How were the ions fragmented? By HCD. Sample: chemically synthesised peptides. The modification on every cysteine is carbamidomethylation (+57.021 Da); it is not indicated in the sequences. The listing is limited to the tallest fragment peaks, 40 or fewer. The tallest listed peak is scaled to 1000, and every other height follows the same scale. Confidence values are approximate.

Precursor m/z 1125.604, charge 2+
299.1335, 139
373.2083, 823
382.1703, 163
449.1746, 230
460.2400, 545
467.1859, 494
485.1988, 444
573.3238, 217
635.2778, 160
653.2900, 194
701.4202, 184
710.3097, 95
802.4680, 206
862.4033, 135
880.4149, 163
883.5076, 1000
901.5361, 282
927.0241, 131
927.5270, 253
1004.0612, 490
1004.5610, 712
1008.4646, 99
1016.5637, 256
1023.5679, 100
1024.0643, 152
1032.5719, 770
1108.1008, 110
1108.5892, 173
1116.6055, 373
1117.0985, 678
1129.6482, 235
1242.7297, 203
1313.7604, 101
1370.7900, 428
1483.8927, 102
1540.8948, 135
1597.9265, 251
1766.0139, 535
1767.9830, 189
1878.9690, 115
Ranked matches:
  GEGPGSPAGGLGALLDVTKLSPEK - high, 99%
Theoretical neutral mass: 2249.1903 Da; Bond coverage: 17 of 23; Neutral mass: 2249.193 Da
Fragment annotation: 883.51 y18 2+, 373.21 y3, 1032.57 y22 2+, 1004.56 y21 2+ 13C, 1117.10 precursor-NH3 2+, 460.24 y4, 1766.01 y18, 467.19 b6-H2O, 1004.06 y21 2+, 485.20 b6, 1370.79 y13, 1116.61 precursor-H2O 2+, 901.54 y8, 1016.56 y9, 927.53 y19 2+ 13C, 1597.93 y16, 1129.65 y10, 573.32 y5, 802.47 y7, 1242.73 y11, 653.29 b8, 701.42 y6, 880.41 b11, 635.28 b8-H2O, 1024.06 y22-NH3 2+, 299.13 int(GPGS), 862.40 b11-H2O, 1540.89 y15, 927.02 y19 2+, 1313.76 y12, 1023.57 y22-H2O 2+, 710.31 b9